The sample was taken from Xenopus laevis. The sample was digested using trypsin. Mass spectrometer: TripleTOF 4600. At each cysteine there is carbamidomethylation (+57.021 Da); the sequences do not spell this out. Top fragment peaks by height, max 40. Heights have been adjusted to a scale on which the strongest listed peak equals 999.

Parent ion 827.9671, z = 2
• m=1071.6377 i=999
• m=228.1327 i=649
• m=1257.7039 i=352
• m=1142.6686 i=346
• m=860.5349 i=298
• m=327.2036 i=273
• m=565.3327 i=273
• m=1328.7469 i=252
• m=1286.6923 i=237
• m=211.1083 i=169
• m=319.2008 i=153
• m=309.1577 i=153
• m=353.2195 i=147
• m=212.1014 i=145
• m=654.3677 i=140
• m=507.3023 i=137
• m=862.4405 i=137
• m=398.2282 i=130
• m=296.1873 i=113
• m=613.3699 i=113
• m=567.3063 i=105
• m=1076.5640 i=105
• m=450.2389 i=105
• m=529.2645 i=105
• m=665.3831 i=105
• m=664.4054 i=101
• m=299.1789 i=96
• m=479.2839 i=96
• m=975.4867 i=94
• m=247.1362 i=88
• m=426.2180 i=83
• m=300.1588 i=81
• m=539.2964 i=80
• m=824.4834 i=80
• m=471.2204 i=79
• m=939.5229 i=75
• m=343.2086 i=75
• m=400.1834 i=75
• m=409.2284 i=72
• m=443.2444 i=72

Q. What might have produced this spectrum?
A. LNVADAPNPVVFVATK (99%)

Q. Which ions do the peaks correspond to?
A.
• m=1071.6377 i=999 y(10)
• m=228.1327 i=649 b(2)
• m=1257.7039 i=352 y(12)
• m=1142.6686 i=346 y(11)
• m=860.5349 i=298 y(8)
• m=327.2036 i=273 b(3)
• m=565.3327 i=273 y(5)
• m=1328.7469 i=252 y(13)
• m=1286.6923 i=237 unassigned
• m=211.1083 i=169 b(2)-17
• m=319.2008 i=153 y(3)
• m=309.1577 i=153 internal PNP
• m=353.2195 i=147 unassigned
• m=212.1014 i=145 unassigned
• m=654.3677 i=140 internal PNPVVF
• m=507.3023 i=137 unassigned
• m=862.4405 i=137 unassigned
• m=398.2282 i=130 unassigned
• m=296.1873 i=113 unassigned
• m=613.3699 i=113 unassigned
• m=567.3063 i=105 unassigned
• m=1076.5640 i=105 unassigned
• m=450.2389 i=105 unassigned
• m=529.2645 i=105 unassigned
• m=665.3831 i=105 unassigned
• m=664.4054 i=101 y(6)
• m=299.1789 i=96 unassigned
• m=479.2839 i=96 y(9)-17^2
• m=975.4867 i=94 unassigned
• m=247.1362 i=88 unassigned
• m=426.2180 i=83 unassigned
• m=300.1588 i=81 unassigned
• m=539.2964 i=80 unassigned
• m=824.4834 i=80 unassigned
• m=471.2204 i=79 unassigned
• m=939.5229 i=75 unassigned
• m=343.2086 i=75 unassigned
• m=400.1834 i=75 internal NVAD
• m=409.2284 i=72 unassigned
• m=443.2444 i=72 unassigned

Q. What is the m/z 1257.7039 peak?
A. m/z 1257.7039 is labelled y(12), which refers to the last 12 residues (DAPNPVVFVATK), charge 1+.